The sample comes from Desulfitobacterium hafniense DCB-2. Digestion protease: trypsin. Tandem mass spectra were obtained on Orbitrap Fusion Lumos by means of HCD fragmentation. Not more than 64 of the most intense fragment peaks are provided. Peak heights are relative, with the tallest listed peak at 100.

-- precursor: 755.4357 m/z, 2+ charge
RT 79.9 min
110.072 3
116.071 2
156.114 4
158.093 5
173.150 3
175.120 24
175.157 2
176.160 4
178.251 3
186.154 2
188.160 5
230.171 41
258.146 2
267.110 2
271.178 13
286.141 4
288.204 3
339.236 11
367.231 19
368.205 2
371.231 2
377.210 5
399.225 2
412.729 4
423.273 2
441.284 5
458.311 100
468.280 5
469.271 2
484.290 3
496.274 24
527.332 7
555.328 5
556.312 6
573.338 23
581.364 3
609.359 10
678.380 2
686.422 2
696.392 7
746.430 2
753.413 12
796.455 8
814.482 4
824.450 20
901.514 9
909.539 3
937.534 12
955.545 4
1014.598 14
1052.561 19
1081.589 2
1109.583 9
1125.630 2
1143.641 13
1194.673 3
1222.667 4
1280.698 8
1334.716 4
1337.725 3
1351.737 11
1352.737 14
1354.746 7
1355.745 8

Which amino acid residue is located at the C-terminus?
Residue: arginine (R).

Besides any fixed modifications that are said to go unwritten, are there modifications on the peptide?
Yes, this peptide has a TMT 6/10/11-plex tag on the N-terminus and deamidation on N8.

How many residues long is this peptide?
12 residues long.

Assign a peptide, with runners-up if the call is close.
{"[TMT6plex]-HELSGALN[Deamidated]GLLR": 0.99}

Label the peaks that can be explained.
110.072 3 [immonium H]
116.071 2 [?]
156.114 4 [?]
158.093 5 [y1-NH3]
173.150 3 [?]
175.120 24 [y1]
175.157 2 [?]
176.160 4 [?]
178.251 3 [?]
186.154 2 [?]
188.160 5 [?]
230.171 41 [tag ion]
258.146 2 [internal LSG]
267.110 2 [?]
271.178 13 [y2-NH3]
286.141 4 [internal LN[Deamidated]G]
288.204 3 [y2]
339.236 11 [a1]
367.231 19 [b1]
368.205 2 [?]
371.231 2 [?]
377.210 5 [?]
399.225 2 [internal LN[Deamidated]GL]
412.729 4 [b6++]
423.273 2 [?]
441.284 5 [y4-NH3]
458.311 100 [y4]
468.280 5 [a2]
469.271 2 [b7++]
484.290 3 [?]
496.274 24 [b2]
527.332 7 [?]
555.328 5 [?]
556.312 6 [y5-NH3]
573.338 23 [y5]
581.364 3 [a3]
609.359 10 [b3]
678.380 2 [b4-H2O]
686.422 2 [y6]
696.392 7 [b4]
746.430 2 [precursor-H2O++]
753.413 12 [b5]
796.455 8 [a6]
814.482 4 [y8]
824.450 20 [b6]
901.514 9 [y9]
909.539 3 [a7]
937.534 12 [b7]
955.545 4 [?]
1014.598 14 [y10]
1052.561 19 [b8]
1081.589 2 [a9]
1109.583 9 [b9]
1125.630 2 [y11-H2O]
1143.641 13 [y11]
1194.673 3 [a10]
1222.667 4 [b10]
1280.698 8 [?]
1334.716 4 [?]
1337.725 3 [?]
1351.737 11 [?]
1352.737 14 [?]
1354.746 7 [?]
1355.745 8 [?]